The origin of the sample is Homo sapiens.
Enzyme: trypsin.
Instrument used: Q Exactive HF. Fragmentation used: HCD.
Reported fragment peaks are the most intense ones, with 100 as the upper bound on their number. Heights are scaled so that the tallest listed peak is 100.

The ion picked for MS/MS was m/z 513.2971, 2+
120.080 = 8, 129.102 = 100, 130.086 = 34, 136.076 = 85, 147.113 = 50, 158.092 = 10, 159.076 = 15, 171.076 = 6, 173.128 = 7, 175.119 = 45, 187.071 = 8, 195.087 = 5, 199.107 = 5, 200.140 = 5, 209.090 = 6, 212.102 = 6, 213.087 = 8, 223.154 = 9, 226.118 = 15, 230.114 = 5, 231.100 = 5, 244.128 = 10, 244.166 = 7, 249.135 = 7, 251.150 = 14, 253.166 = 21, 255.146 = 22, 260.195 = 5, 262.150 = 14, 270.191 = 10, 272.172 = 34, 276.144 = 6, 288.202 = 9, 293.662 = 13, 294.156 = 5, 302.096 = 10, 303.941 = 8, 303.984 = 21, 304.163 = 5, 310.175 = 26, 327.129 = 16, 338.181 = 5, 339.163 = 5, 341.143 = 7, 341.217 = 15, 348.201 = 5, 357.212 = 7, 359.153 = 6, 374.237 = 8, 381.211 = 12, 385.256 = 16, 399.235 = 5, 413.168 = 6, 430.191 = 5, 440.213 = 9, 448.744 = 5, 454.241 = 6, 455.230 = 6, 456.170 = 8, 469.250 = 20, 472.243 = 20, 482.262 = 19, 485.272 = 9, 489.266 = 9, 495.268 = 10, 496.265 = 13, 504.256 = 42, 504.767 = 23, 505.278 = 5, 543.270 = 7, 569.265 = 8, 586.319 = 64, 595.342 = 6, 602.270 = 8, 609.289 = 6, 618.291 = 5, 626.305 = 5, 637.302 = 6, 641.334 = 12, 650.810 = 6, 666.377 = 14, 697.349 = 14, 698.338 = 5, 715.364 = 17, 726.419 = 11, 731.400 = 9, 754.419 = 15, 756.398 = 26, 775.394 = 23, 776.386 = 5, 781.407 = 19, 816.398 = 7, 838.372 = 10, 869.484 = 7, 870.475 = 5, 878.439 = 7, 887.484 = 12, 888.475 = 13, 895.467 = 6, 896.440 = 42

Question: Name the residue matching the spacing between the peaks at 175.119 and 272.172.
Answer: The separation is 97.053, consistent with proline (P) at residue mass 97.053.

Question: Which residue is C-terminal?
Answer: Arginine, i.e. R.

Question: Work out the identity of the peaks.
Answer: y(1)+ (175.12); y(2)+ (272.17); y(3)+ (385.26); y(6)+ (756.40); b(2)+ (270.19); b(3)+ (399.24); b(5)+ (641.33); b(6)+ (754.42); y(1)-NH3+ (158.09); y(2)-NH3+ (255.15); y(7)-NH3+ (895.47); b(2)-NH3+ (253.17); b(4)-H2O+ (495.27)

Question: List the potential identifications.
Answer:
#1 LRENQLPR - confident, 98%
Apparently also in the isolation window: KDDAITAYK, charge 2, m/z 512.77; its peaks: y(1)+ (147.11); b(2)+ (244.13); y(2)+ (310.18); b(3)+ (359.15); y(3)+ (381.21); b(4)+ (430.19); y(4)+ (482.26); y(5)+ (595.34); y(6)+ (666.38); b(7)+ (715.36); y(7)+ (781.41); y(8)+ (896.44)